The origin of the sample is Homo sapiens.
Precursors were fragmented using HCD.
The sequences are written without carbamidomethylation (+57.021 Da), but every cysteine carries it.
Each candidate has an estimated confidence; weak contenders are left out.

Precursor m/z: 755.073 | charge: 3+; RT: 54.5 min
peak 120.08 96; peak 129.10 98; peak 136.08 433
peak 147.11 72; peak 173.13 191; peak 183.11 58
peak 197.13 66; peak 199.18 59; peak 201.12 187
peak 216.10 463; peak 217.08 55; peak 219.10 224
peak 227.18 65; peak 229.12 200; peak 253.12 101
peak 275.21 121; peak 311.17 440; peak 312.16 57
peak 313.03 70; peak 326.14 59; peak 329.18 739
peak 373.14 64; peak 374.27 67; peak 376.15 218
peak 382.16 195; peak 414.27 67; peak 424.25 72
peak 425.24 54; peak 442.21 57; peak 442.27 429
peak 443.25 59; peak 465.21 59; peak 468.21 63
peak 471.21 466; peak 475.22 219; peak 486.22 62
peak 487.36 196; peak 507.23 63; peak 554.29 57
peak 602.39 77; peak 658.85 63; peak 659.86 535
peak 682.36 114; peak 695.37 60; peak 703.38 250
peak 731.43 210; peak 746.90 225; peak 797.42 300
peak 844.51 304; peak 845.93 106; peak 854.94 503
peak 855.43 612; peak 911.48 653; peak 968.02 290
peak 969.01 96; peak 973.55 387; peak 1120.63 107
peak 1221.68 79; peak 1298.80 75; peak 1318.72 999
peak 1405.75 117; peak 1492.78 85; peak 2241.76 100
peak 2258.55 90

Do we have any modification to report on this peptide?
Negative.

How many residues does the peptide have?
Residue count: 20.

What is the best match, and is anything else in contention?
ISQLLDTSSPTFELEDLVKK (0.99)

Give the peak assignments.
147.11 y1; 275.21 y2; 374.27 y3; 487.36 y4; 602.39 y5; 731.43 y6; 844.51 y7; 973.55 y8; 1120.63 y9; 1221.68 y10; 1318.72 y11; 659.86 y11++; 1405.75 y12; 703.38 y12++; 1492.78 y13; 746.90 y13++; 797.42 y14++; 854.94 y15++; 911.48 y16++; 968.02 y17++; 201.12 b2; 329.18 b3; 442.27 b4; 129.10 y1-H2O; 845.93 y15-H2O++; 183.11 b2-H2O; 311.17 b3-H2O; 312.16 b3-NH3; 424.25 b4-H2O; 425.24 b4-NH3; 173.13 a2; 414.27 a4; 199.18 int LL-CO; 216.10 int SQ; 217.08 int DT; 227.18 int LL; 229.12 int LD; 475.22 int PTFE; 120.08 Imm-F; 855.43 y15++ isotope

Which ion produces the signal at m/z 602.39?
You are looking at y5 at m/z 602.39, which corresponds to the last 5 residues (DLVKK), charge 1+.

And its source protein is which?
Secernin-3 (SCRN3, Q0VDG4), residues 318 to 337.

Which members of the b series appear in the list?
b2, b3 and b4.

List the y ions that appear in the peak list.
y1, y2, y3, y4, y5, y6, y7, y8, y9, y10, y11, y12, y13, y14, y15, y16 and y17.